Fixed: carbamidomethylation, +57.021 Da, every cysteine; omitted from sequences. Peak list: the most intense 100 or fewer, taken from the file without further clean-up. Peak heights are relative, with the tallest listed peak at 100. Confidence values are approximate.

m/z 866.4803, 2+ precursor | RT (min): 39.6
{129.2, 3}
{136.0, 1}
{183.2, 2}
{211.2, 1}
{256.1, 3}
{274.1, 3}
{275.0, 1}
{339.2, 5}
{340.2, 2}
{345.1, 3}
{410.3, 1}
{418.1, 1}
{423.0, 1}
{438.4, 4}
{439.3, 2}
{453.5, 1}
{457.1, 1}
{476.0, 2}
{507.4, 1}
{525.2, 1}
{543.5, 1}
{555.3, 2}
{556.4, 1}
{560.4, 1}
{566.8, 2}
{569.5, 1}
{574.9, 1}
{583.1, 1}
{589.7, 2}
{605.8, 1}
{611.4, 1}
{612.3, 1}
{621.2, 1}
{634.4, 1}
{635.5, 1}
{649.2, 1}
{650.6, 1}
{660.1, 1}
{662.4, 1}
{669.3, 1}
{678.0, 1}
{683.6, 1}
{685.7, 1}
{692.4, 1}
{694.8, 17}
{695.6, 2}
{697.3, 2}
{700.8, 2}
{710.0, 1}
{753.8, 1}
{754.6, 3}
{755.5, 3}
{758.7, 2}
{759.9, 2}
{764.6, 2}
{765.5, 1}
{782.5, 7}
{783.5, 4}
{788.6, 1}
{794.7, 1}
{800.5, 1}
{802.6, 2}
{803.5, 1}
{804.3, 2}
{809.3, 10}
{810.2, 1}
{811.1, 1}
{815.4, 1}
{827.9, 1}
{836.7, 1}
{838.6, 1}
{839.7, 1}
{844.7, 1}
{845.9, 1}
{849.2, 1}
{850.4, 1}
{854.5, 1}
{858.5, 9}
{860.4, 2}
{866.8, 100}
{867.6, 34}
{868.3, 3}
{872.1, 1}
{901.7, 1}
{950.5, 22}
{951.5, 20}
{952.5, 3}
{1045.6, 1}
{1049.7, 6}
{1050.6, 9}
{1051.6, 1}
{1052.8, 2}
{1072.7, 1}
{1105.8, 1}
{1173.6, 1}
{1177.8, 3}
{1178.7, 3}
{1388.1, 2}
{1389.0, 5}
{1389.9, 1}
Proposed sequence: DTGAPIKVPVGHNTLGR (99%)
Monoisotopic mass: 1730.9428 Da | Error: +1.9 ppm | Intensity explained: 26% | Bond coverage: 10 of 16 | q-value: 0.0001 | From protein: ATP synthase subunit beta (atpD, A0A1S1P256) | Location: 81-97 | Organism: Methylorubrum extorquens | Observed mass: 1730.946 Da | Order taken from the database: P5-I6, P9-V10, N13-R17
Identified fragments: b3-18 (256.1), b3 (274.1), b4 (345.1), y9^2+ (476.0), b6 (555.3), b6 iso1 (556.4), y5 (560.4), y11^2+ (589.7), b7 (683.6), y13^2+ or b14^2+ (694.8), y6 (697.3), y7 (754.6), y15^2+ (758.7), b8-18 (764.6), b8 (782.5), b8 iso1 (783.5), y16^2+ (809.3), y9 (950.5), y10 (1049.7), y11 (1177.8), y13 (1388.1)

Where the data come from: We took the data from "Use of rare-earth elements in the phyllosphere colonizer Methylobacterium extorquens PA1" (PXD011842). organism=Methylorubrum extorquens PA1. The proteins underwent trypsin digestion. Tandem mass spectra were obtained on Orbitrap Fusion by means of HCD fragmentation. Fragment masses are of low resolution, good to about 0.5 m/z.